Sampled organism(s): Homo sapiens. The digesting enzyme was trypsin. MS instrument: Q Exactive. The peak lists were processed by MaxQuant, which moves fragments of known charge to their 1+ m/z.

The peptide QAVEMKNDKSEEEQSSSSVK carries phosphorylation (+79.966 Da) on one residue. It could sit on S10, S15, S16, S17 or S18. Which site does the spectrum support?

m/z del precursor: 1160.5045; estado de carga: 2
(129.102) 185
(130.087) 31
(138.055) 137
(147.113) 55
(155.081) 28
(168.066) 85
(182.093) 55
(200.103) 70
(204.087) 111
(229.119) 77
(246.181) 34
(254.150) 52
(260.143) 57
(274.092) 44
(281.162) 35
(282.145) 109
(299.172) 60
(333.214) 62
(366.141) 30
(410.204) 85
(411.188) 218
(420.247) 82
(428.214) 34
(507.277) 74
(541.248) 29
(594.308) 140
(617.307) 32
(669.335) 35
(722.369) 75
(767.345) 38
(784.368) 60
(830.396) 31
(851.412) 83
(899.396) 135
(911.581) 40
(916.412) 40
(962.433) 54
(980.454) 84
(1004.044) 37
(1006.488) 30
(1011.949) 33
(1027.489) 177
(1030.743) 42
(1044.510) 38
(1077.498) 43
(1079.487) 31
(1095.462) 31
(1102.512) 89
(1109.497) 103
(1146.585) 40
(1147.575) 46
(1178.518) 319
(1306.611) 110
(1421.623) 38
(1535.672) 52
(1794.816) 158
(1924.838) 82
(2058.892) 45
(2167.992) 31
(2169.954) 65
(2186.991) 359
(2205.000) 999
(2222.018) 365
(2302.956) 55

Agreement with y6 at 594.308, y9 at 980.454 and y10 at 1109.497 is found for S10 but not for S15. y6 at 594.308, y9 at 980.454 and y10 at 1109.497 can be explained by S10 but not by S16. S10, not S17, is consistent with y6 at 594.308, y9 at 980.454 and y10 at 1109.497. Site assignment: S10 (QAVEMKNDKS[Phospho]EEEQSSSSVK).

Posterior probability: 0.99
Ions assigned: y1 147.113, y2 246.181, y3 333.214, y4 420.247, y5 507.277, y6 594.308, y7 722.369, y8 851.412, y9 980.454, y10 1109.497, b2 200.103, b3 299.172, b4 428.214, b8 916.412, b9 1044.510, y1-H2O 129.102, y1-NH3 130.087, y11-H3PO4 1178.518, y12-H3PO4 1306.611, y14-H3PO4 1535.672, y16-H3PO4 1794.816, b2-H2O 182.093, b3-H2O 281.162, b3-NH3 282.145, b4-H2O 410.204, b4-NH3 411.188, b5-H2O 541.248, b6-H2O 669.335, b7-NH3 784.368, b8-NH3 899.396, b9-NH3 1027.489, internal VE 229.119, internal MK 260.143